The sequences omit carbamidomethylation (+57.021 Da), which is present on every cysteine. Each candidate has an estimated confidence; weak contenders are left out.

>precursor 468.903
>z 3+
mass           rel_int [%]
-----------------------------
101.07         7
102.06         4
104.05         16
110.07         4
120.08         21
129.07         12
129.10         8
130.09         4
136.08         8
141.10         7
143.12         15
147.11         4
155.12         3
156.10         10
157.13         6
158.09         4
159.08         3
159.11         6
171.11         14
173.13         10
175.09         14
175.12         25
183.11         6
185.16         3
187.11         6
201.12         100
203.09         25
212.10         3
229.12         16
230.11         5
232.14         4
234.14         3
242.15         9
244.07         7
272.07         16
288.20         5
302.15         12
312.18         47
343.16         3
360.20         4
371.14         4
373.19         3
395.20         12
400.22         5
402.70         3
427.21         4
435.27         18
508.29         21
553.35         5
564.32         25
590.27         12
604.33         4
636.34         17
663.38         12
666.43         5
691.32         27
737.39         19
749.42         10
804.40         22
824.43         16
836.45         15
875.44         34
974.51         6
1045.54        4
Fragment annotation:
175.12,y1
312.18,y2
427.21,y3
590.27,y4
691.32,y5
804.40,y6
402.70,y6++
875.44,y7
974.51,y8
1045.54,y9
229.12,b2
158.09,y1-NH3
201.12,a2
143.12,internal AV-CO
171.11,internal AV
175.09,internal MA-CO
203.09,internal MA
242.15,internal AVA
302.15,internal MAV
373.19,internal MAVA
104.05,Imm-M
110.07,Imm-H
136.08,Imm-Y
Leading candidate: DIMAVALTYDHR (secure)
Modified residues: none
Formula: C61H97N17O19S
Theoretical neutral mass: 1403.6867 Da
Intensity explained: 54%
Precursor neutral mass: 1403.687 Da

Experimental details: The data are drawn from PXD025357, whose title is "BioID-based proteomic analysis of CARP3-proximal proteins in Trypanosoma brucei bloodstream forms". The biological source of the sample is Trypanosoma brucei. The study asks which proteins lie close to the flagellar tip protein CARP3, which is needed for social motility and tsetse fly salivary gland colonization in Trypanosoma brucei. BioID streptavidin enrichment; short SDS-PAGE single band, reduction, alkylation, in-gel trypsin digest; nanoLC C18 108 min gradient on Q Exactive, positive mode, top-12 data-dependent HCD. Conditions of this sample: material: cells; time: bloodstream form. Peptides were generated by digestion with trypsin. Analysis was carried out on Q Exactive. Peaks come from MaxQuant's processed lists, in which most multiply charged fragments are given as 1+.